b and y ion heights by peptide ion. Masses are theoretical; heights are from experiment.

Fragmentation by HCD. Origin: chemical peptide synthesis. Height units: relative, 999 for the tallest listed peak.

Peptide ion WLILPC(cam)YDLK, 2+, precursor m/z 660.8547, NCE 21
    147.113;20 <y1>
    260.197;70 <y2>
    300.171;879 <b2>
    375.224;10 <y3>
    398.189;30 <y6++>
    413.255;549 <b3>
    511.273;30 <y8++>
    526.339;230 <b4>
    538.287;10 <y4>
    567.815;10 <y9++>
    698.318;20 <y5>
    795.371;999 <y6>
    908.455;649 <y7>
    1021.539;999 <y8>
    1061.512;40 <b8>
    1134.623;100 <y9>
    1174.597;10 <b9>

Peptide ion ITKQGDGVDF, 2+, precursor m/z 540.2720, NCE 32
    166.086;999 <y1>
    215.139;260 <b2>
    281.113;919 <y2>
    343.234;50 <b3>
    400.219;20 <b8++>
    457.733;70 <b9++>
    471.293;160 <b4>
    528.314;50 <b5>
    609.251;30 <y6>
    643.341;110 <b6>
    737.310;90 <y7>
    799.431;190 <b8>
    865.405;549 <y8>
    914.458;260 <b9>
    966.453;579 <y9>

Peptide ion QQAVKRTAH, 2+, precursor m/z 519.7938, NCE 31
    156.077;989 <y1>
    227.114;110 <y2>
    257.124;290 <b2>
    328.162;150 <y3>
    391.735;140 <y7++>
    442.259;709 <b8++>
    455.764;170 <y8++>
    484.263;250 <y4>
    612.358;480 <y5>
    711.426;410 <y6>
    782.463;999 <y7>
    883.511;390 <b8>

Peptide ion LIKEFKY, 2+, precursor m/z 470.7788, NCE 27
    182.081;190 <y1>
    227.175;200 <b2>
    310.176;60 <y2>
    355.270;20 <b3>
    357.695;240 <y5++>
    380.242;80 <b6++>
    414.237;210 <y6++>
    457.245;120 <y3>
    484.313;100 <b4>
    586.287;140 <y4>
    631.381;80 <b5>
    714.382;999 <y5>
    759.476;90 <b6>
    827.466;160 <y6>

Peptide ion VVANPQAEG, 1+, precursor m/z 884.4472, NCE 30
    199.144;120 <b2>
    270.181;60 <b3>
    384.224;120 <b4>
    404.178;70 <y4>
    481.277;80 <b5>
    501.230;999 <y5>
    609.336;40 <b6>
    615.273;40 <y6>
    680.373;80 <b7>
    809.415;70 <b8>

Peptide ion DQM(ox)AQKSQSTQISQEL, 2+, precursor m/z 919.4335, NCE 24
    132.102;120 <y1>
    244.093;240 <b2>
    261.145;430 <y2>
    389.203;420 <y3>
    391.128;380 <b3>
    462.165;300 <b4>
    476.235;999 <y4>
    510.724;30 <b9++>
    561.248;60 <b10++>
    589.319;350 <y5>
    590.224;370 <b5>
    625.278;549 <b11++>
    681.820;599 <b12++>
    717.378;220 <y6>
    718.319;130 <b6>
    725.336;240 <b13++>
    789.365;270 <b14++>
    797.891;50 <y14++>
    805.351;170 <b7>
    818.425;120 <y7>
    853.886;989 <b15++>
    861.920;30 <y15++>
    905.457;120 <y8>
    933.409;450 <b8>
    1020.441;210 <b9>
    1033.516;50 <y9>
    1120.548;90 <y10>
    1121.489;240 <b10>
    1248.643;160 <y11>
    1249.548;400 <b11>
    1362.632;999 <b12>
    1376.702;70 <y12>
    1447.739;100 <y13>
    1449.664;260 <b13>
    1577.722;50 <b14>
    1594.774;20 <y14>

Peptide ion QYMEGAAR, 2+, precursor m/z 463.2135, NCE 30
    175.119;190 <y1>
    246.156;100 <y2>
    292.129;80 <b2>
    317.193;70 <y3>
    317.652;60 <y6++>
    374.215;849 <y4>
    423.170;30 <b3>
    503.257;779 <y5>
    634.298;999 <y6>
    797.361;140 <y7>

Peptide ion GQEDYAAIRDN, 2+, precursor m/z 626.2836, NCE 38
    133.061;420 <y1>
    186.087;939 <b2>
    315.130;120 <b3>
    404.189;370 <y3>
    430.157;40 <b4>
    517.273;370 <y4>
    588.310;769 <y5>
    659.347;999 <y6>
    822.410;769 <y7>
    937.437;529 <y8>
    1066.480;579 <y9>